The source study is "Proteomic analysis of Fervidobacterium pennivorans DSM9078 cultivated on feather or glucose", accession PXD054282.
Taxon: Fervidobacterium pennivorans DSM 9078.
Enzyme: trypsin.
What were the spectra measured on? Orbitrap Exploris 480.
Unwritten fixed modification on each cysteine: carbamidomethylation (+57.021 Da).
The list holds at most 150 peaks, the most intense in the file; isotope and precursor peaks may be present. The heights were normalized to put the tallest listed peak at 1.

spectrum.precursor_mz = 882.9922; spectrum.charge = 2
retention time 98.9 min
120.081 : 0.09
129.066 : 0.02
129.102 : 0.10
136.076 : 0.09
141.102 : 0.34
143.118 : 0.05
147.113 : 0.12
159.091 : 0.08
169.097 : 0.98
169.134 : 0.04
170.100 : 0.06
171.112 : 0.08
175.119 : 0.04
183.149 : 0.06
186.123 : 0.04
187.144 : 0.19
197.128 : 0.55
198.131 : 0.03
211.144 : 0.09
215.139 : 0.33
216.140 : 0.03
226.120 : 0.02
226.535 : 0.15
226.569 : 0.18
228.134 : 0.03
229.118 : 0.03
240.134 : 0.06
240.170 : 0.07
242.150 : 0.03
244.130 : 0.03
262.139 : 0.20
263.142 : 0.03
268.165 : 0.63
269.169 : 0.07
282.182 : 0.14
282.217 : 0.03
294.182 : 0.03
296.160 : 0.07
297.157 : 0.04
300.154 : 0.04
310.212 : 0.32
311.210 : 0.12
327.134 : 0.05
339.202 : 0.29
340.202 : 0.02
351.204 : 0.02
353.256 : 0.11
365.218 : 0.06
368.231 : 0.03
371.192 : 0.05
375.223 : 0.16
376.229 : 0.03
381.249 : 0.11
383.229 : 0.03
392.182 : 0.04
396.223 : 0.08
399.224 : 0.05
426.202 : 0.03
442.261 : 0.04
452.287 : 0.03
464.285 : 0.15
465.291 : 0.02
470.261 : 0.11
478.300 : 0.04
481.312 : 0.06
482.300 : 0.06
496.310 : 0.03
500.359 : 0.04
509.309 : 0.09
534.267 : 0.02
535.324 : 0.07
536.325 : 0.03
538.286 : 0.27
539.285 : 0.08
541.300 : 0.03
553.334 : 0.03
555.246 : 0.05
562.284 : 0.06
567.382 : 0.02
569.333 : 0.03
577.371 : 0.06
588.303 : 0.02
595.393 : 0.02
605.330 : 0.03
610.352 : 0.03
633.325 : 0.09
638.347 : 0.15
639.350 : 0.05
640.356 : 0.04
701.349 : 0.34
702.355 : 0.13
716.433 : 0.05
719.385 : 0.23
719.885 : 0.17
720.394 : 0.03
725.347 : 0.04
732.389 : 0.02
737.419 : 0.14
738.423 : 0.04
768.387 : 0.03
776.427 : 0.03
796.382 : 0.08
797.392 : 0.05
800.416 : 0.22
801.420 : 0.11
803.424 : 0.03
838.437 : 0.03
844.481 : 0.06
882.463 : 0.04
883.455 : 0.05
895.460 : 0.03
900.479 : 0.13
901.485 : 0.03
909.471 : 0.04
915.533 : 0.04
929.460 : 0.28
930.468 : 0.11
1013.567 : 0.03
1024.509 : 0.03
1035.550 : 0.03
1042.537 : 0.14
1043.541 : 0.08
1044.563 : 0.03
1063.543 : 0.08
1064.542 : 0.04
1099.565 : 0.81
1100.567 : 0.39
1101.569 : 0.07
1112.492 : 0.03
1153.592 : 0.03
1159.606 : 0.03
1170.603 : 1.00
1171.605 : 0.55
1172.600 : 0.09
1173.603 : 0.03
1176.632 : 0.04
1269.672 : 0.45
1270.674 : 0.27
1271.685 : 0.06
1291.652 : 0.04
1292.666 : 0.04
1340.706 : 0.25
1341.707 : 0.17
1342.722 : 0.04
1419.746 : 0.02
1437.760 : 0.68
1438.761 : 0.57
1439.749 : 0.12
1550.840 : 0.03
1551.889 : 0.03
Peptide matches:
  LTLPAVAGLEVYYLDK	99%
Elemental formula: C84H133N17O24
Monoisotopic mass: 1763.9709 Da
Share of listed intensity explained: 76%
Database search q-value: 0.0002
Measured neutral mass: 1763.970 Da
Ion assignments: y1 (147.113); y2 (262.139); y3 (375.223); y4 (538.286); y5 (701.349); y6 (800.416); y7 (929.460); y8 (1042.537); y9 (1099.565); y10 (1170.603); y11 (1269.672); y12 (1340.706); y13 (1437.760); y13^2 (719.385); y14 (1550.840); b2 (215.139); b5 (496.310); y1-18 (129.102); y2-18 (244.130); y13-18 (1419.746); b2-18 (197.128); b3-18 (310.212); b5-18 (478.300); b6-18 (577.371); a2 (187.144); int AG (129.066); int PA-28 (141.102); int AV-28 (143.118); int PA (169.097); int AV (171.112); int LP-28 (183.149); int LP (211.144); int VAG (228.134); int EV (229.118); int AVA (242.150); int PAV (268.165); int LPA (282.182); int GLE (300.154); int YY (327.134); int PAVA (339.202); int AGLE (371.192); int LPAV (381.249); int TLPA (383.229); int EVY (392.182); int PAVAG (396.223); int GLEV (399.224); int VYY (426.202); int PAVAGL (509.309); int VYYL (539.285); int EVYY (555.246); imm Y (136.076); int PA iso1 (170.100); b2-18 iso1 (198.131); b2 iso1 (216.140); y2 iso1 (263.142); int PAV iso1 (269.169); y3 iso1 (376.229); y5 iso1 (702.355); y13^2 iso1 (719.885); y6 iso1 (801.420); y7 iso1 (930.468); y8 iso1 (1043.541); y9 iso1 (1100.567); y9 iso2 (1101.569); y10 iso1 (1171.605); y10 iso2 (1172.600); y10 iso3 (1173.603); y11 iso1 (1270.674); y11 iso2 (1271.685); y12 iso1 (1341.707); y13 iso1 (1438.761)